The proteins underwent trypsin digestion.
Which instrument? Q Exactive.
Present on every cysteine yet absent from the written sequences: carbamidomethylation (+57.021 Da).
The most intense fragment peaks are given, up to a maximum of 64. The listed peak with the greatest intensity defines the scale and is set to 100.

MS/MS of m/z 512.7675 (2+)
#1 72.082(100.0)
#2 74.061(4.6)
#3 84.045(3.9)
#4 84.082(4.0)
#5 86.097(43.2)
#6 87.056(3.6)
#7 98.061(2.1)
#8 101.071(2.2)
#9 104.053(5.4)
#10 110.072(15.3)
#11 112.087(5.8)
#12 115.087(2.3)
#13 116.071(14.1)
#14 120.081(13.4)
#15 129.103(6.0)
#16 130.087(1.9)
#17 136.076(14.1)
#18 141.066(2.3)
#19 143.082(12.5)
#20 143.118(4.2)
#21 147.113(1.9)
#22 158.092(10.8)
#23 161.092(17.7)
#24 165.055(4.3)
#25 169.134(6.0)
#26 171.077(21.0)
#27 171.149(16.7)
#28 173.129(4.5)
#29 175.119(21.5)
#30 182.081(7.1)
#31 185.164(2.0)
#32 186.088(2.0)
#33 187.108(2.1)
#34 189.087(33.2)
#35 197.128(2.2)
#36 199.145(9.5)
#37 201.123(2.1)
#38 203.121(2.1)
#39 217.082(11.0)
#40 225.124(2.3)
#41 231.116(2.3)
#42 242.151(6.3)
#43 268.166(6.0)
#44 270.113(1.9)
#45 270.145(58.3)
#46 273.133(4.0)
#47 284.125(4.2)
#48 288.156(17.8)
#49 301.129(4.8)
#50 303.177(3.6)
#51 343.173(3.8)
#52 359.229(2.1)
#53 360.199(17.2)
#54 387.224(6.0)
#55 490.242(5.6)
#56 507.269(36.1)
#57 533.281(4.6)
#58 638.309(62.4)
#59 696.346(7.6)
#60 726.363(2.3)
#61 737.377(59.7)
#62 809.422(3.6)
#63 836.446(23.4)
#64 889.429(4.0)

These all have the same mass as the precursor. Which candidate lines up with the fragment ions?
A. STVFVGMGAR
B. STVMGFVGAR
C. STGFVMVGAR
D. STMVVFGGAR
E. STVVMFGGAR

E
Matched b and y fragment ions: 6 for A, 6 for B, 5 for C, 6 for D and 10 for E.

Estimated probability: 99%
What each peak is: 72.08 -> immonium V; 74.06 -> immonium T; 104.05 -> immonium M; 112.09 -> immonium R-NH3; 120.08 -> immonium F; 158.09 -> y1-NH3; 161.09 -> a2; 171.08 -> b2-H2O; 171.15 -> int(VV-CO); 173.13 -> int(TV-CO); 175.12 -> y1; 186.09 -> int(GGA); 189.09 -> b2; 199.15 -> int(VV); 201.12 -> int(TV); 203.12 -> int(VM-CO); 231.12 -> int(VM); 270.15 -> b3-H2O; 288.16 -> b3; 303.18 -> y3; 343.17 -> y4-NH3; 359.23 -> a4; 360.20 -> y4; 387.22 -> b4; 490.24 -> y5-NH3; 507.27 -> y5; 638.31 -> y6; 737.38 -> y7; 836.45 -> y8